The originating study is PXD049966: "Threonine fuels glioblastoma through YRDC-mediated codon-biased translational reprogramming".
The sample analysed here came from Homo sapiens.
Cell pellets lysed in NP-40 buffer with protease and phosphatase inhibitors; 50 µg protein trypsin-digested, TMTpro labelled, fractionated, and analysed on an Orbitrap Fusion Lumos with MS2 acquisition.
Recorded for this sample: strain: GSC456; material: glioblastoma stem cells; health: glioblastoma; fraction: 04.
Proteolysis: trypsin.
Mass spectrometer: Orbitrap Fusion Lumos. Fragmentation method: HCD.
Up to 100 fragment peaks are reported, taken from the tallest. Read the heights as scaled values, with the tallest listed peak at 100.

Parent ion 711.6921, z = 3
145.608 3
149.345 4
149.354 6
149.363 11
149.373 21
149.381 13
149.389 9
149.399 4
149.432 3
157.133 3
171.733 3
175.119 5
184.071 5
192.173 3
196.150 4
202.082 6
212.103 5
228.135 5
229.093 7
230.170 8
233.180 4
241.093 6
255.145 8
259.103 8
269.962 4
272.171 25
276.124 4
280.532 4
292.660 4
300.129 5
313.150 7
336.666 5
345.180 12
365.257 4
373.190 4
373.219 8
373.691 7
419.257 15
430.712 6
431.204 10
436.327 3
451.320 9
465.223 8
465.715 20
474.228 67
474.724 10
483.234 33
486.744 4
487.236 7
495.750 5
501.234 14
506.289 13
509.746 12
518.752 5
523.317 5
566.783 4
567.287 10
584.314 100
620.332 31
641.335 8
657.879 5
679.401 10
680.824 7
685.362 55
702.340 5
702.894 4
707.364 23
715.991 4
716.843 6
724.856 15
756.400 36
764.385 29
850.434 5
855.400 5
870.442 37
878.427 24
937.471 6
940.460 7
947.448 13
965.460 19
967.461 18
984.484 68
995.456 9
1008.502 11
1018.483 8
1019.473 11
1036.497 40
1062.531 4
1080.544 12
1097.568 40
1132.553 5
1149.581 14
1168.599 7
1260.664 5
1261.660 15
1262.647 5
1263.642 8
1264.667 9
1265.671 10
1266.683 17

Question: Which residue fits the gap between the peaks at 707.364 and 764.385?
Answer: The difference is 57.021, which corresponds to glycine (G), residue mass 57.021.

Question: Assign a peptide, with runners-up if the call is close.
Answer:
1) (tmtpro)-NSNSGNSALNNATPNTPR (99%)

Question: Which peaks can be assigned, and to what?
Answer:
y1: 175.119
int(SN-H2O): 184.071
int(SN): 202.082
int(PN): 212.103
int(LN): 228.135
int(NN): 229.093
int(NSG-H2O): 241.093
y2-NH3: 255.145
int(NSG): 259.103
y2: 272.171
y5++: 292.660
int(NNA): 300.129
int(TPN): 313.150
y3: 373.219
b1: 419.257
b2: 506.289
y5-NH3: 567.287
y5: 584.314
b3: 620.332
y6: 685.362
b4: 707.364
y7: 756.400
b5: 764.385
a6: 850.434
y8: 870.442
b6: 878.427
a7: 937.471
b7-H2O: 947.448
b7: 965.460
y9-NH3: 967.461
y9: 984.484
a8: 1008.502
b8-H2O: 1018.483
b8-NH3: 1019.473
b8: 1036.497
y10-NH3: 1080.544
y10: 1097.568
b9-NH3: 1132.553
b9: 1149.581
y11: 1168.599